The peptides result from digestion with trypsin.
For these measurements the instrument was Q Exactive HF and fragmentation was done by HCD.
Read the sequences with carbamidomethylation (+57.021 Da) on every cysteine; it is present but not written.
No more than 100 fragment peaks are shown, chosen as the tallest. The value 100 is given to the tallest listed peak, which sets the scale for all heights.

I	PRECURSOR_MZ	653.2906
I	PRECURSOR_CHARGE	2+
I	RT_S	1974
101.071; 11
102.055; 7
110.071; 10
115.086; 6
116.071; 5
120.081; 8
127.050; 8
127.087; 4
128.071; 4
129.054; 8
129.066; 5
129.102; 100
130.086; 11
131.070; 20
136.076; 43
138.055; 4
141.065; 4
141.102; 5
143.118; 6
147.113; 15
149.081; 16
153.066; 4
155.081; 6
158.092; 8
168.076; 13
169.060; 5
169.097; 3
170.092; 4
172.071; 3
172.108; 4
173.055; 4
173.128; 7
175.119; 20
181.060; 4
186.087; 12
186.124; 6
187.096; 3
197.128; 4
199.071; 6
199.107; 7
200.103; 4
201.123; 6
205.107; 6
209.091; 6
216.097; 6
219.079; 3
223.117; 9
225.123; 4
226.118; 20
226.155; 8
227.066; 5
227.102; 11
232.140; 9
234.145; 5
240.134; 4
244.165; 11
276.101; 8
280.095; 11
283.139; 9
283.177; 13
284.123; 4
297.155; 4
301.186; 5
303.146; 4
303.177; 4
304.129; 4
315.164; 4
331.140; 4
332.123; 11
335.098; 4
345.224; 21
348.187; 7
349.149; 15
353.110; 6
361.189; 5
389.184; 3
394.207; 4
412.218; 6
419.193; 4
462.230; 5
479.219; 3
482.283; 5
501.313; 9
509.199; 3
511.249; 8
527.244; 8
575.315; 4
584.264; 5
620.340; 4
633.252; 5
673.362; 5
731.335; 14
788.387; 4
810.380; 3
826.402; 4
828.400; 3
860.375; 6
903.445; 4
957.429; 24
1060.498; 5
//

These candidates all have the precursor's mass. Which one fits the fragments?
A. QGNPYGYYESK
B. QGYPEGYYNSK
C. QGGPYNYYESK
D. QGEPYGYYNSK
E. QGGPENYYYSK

B, which is QGYPEGYYNSK. Tally of matched b and y ions: 3 for A, 10 for B, 3 for C, 6 for D and 4 for E.

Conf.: 99%
Assignments: a1 at 101.071, Imm-E at 102.055, y1-18 at 129.102, y1-17 at 130.086, Imm-Y at 136.076, y1 at 147.113, a2 at 158.092, b2-18 at 168.076, b2-17 at 169.060, b2 at 186.087, y2 at 234.145, internal PEG at 284.123, b3-18 at 331.140, b3-17 at 332.123, y3 at 348.187, b3 at 349.149, y8^2 at 479.219, y4 at 511.249, y6 at 731.335, y7 at 860.375, y8 at 957.429